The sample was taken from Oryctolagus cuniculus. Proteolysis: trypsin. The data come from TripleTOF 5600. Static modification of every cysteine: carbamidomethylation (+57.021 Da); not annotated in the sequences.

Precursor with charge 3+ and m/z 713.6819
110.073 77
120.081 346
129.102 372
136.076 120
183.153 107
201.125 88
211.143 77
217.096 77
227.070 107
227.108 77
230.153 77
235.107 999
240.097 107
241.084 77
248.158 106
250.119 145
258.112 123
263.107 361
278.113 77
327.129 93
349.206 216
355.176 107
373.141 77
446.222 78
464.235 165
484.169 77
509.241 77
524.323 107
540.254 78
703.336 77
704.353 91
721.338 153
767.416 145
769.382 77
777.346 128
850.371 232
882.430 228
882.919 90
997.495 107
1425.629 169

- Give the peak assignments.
    248.158 y2 +TK
  349.206 y3 +T
  464.235 y4 +D
  721.338 y6 +EQ
  850.371 y7 +E
  1425.629 y12
  777.346 y13(2+) +K
  882.430 y15(2+) +PL
  263.107 b2 +DF
  129.102 y1-H2O
  230.153 y2-H2O
  446.222 y4-H2O
  703.336 y6-H2O
  235.107 a2
  211.143 internal IP
  524.323 internal PLKGQ
  120.081 Imm-F

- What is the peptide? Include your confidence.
  DFIPLKGQENFEEQDTTK (0.99)

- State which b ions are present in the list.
  b2.

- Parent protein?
  Semen coagulum protein (SVP200, A0A7M1IL81), residues 360 to 377 (shared; other genes: 1).

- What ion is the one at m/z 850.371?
  mz=850.371; ion=y7; description=the last 7 residues (EEQDTTK), charge 1+

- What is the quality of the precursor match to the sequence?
  Against the calculated m/z of 713.6795, the error is +3.3 ppm.